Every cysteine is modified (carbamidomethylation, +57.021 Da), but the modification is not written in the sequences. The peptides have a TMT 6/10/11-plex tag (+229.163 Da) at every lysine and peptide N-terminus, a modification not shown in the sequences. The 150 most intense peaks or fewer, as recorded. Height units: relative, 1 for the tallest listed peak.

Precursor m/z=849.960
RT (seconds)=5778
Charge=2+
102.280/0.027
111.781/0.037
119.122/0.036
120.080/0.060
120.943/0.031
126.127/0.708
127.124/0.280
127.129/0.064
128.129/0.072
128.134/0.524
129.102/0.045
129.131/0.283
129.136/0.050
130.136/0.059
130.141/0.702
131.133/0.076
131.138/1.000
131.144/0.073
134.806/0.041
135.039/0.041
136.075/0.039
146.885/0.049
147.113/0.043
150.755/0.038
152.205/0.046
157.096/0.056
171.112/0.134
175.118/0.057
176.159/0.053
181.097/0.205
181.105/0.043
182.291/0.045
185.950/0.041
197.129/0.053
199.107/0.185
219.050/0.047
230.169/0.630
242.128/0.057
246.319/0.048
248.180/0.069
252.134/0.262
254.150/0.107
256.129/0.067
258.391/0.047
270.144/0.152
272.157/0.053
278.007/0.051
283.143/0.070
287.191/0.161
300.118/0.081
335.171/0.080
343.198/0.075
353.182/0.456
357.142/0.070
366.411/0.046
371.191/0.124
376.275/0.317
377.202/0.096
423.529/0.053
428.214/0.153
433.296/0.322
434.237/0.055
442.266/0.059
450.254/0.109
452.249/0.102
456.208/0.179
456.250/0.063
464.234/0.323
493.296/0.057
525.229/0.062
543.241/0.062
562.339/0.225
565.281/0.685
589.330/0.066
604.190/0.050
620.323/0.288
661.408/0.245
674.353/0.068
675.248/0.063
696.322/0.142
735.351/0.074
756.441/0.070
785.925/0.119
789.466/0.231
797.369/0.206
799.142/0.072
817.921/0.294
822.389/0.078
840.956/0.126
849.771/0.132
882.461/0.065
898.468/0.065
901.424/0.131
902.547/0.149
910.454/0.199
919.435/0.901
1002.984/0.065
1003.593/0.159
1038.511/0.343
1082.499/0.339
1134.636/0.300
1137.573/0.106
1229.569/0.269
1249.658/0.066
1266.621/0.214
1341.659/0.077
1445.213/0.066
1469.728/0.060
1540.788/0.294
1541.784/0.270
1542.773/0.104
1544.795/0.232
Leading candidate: GYDMTIQVEGK (99%)
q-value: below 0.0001; Organism: Felis catus; Order taken from the database: none
Ion assignments: reporter ion = 126.127; reporter ion = 127.124; reporter ion = 127.129; reporter ion = 128.129; reporter ion = 128.134; reporter ion = 129.131; reporter ion = 129.136; reporter ion = 130.136; reporter ion = 130.141; reporter ion = 131.133; reporter ion = 131.138; reporter ion = 131.144; immonium Y = 136.075; tag ion = 230.169; b1 = 287.191; int. TIQ = 343.198; y1 = 376.275; y2 = 433.296; int. TIQV = 442.266; b2 = 450.254; y7-H2O^2+ = 493.296; y3 = 562.339; b3 = 565.281; y4 = 661.408; b4 = 696.322; y5 = 789.466; b5 = 797.369; precursor-H2O^2+ = 840.956; a6 = 882.461; y6 = 902.547; b6 = 910.454; y7 = 1003.593; b7 = 1038.511; y8 = 1134.636; b8 = 1137.573; y9 = 1249.658; b9 = 1266.621

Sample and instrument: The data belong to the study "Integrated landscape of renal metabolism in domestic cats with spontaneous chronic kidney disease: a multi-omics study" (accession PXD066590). Sample organism: Felis catus. The study profiles metabolic reprogramming in the kidneys of domestic cats with spontaneous chronic kidney disease, comparing healthy controls, early-stage (IRIS 1/2) and late-stage (IRIS 3/4) CKD. Renal cortex and medulla proteomes were measured with TMT 6-plex multiplexing, with pooled reference channels in every set, alongside serum metabolomics and tissue RNA-seq. Recorded for this sample: material: kidney cortex. Proteins were subjected to digestion with trypsin. Instrument = Orbitrap Fusion Lumos.